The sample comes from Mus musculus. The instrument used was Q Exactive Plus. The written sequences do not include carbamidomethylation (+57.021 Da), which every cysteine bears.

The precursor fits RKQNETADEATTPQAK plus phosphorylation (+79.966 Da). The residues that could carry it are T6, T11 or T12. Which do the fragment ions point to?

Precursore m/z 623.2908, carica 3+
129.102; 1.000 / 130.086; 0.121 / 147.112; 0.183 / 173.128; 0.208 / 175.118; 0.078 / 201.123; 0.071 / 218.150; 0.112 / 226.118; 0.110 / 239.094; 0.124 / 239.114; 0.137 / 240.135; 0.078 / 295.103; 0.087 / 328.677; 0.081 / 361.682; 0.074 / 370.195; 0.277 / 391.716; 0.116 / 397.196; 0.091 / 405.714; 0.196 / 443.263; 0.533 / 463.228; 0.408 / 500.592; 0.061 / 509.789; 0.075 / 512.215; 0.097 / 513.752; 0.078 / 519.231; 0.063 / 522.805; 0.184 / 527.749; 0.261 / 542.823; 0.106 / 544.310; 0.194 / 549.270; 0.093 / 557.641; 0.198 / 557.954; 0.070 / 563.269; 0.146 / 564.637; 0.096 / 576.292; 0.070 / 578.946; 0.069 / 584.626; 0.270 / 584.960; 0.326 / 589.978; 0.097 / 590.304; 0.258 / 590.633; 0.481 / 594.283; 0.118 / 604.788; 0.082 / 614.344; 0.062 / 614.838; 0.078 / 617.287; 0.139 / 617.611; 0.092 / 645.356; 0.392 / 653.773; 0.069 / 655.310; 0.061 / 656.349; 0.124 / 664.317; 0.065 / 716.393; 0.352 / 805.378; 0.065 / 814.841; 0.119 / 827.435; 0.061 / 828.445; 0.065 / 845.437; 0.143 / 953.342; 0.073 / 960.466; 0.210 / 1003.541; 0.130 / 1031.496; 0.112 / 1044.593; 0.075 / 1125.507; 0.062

Modified at T6: RKQNET(+79.97)ADEATTPQAK. Judged by y6+ at 645.356, y7+ at 716.393 and y9+ at 960.466, the fit is to T6 and not to T11. Putting the modification on T6 matches y6+ at 645.356, y7+ at 716.393 and y9+ at 960.466; putting it on T12 does not.

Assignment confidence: 99%
Peak annotations: [(147.112, "y1+"), (218.150, "y2+"), (443.263, "y4+"), (544.310, "y5+"), (645.356, "y6+"), (716.393, "y7+"), (845.437, "y8+"), (960.466, "y9+"), (1031.496, "y10+"), (656.349, "b5+"), (328.677, "b5++"), (512.215, "b8++"), (129.102, "y1-H2O+"), (130.086, "y1-NH3+"), (201.123, "y2-NH3+"), (827.435, "y8-H2O+"), (370.195, "b6-H3PO4++"), (405.714, "b7-H3PO4++"), (463.228, "b8-H3PO4++"), (527.749, "b9-H3PO4++"), (563.269, "b10-H3PO4++"), (653.773, "b11-H2O++"), (664.317, "b12-H3PO4++"), (590.633, "p-H3PO4+++"), (617.287, "p-H2O+++"), (617.611, "p-NH3+++"), (226.118, "internal-PQ"), (828.445, "y8-H2O+ isotope")]